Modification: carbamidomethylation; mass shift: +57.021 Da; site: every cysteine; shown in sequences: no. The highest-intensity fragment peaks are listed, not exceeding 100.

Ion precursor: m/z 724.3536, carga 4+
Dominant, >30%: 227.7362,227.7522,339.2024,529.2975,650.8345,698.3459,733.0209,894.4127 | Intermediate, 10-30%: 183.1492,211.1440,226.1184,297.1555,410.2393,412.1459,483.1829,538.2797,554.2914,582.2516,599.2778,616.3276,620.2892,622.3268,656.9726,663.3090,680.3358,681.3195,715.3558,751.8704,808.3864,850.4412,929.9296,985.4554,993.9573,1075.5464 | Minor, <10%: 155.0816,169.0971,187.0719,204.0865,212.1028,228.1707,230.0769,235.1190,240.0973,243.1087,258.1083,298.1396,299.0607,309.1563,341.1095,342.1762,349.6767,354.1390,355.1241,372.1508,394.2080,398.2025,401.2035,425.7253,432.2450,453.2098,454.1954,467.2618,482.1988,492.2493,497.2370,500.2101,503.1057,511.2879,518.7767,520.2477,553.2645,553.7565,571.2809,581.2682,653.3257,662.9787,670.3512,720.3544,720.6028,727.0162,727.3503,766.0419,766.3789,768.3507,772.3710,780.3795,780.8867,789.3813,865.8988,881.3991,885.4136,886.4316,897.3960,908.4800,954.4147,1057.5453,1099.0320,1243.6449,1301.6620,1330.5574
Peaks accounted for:
ion	m/z
y(4)	432.2450
y(5)	529.2975
y(6)	616.3276
y(8)	850.4412
y(8)(2+)	425.7253
y(10)	1075.5464
y(10)(2+)	538.2797
y(12)	1243.6449
y(12)(2+)	622.3268
y(13)(2+)	650.8345
y(14)(2+)	715.3558
y(16)(2+)	808.3864
y(17)(2+)	865.8988
y(18)(2+)	894.4127
y(19)(2+)	929.9296
y(19)(3+)	620.2892
y(20)(2+)	993.9573
y(20)(3+)	662.9787
y(22)(2+)	1099.0320
y(22)(3+)	733.0209
y(23)(3+)	766.0419
b(2)	258.1083
b(3)	372.1508
b(5)	500.2101
b(6)	599.2778
b(7)	698.3459
b(9)	908.4800
y(5)-18	511.2879
y(10)-18	1057.5453
y(18)-18(2+)	885.4136
y(20)-17(2+)	985.4554
b(2)-18	240.0973
b(3)-18	354.1390
b(3)-17	355.1241
b(4)-17	412.1459
b(5)-18	482.1988
b(5)-17	483.1829
b(6)-18	581.2682
b(6)-17	582.2516
b(7)-18	680.3358
b(7)-17	681.3195
a(6)	571.2809
a(7)	670.3512
internal-GP	155.0816
internal-PA	169.0971
internal-PL-28	183.1492
internal-GE	187.0719
internal-PL	211.1440
internal-PQ	226.1184
internal-GDG	230.0769
internal-PH	235.1190
internal-NGA	243.1087
internal-APQ	297.1555
internal-PLQ	339.2024
internal-NGAV	342.1762
internal-PAPQ	394.2080
internal-PLQA	410.2393
internal-PLQAG	467.2618
y(20)(3+) isotope	663.3090
y(23)(3+) isotope	766.3789
Best hit: QENGAVVPLQAGDGEEGPAPQPHSPPSTK
Conf.: 0.99
Mods: none | Calculated monoisotopic mass: 2893.3842 Da | Error: +0.4 ppm | Intensity explained: 70% | Order not fixed by the main ion series: Q1-E2, G4-A5, P8-L9, G14-E15, P18-A19, P20-Q21, P22-H23, P26-K29

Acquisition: Protease for the digest: trypsin. Which fragmentation method? HCD.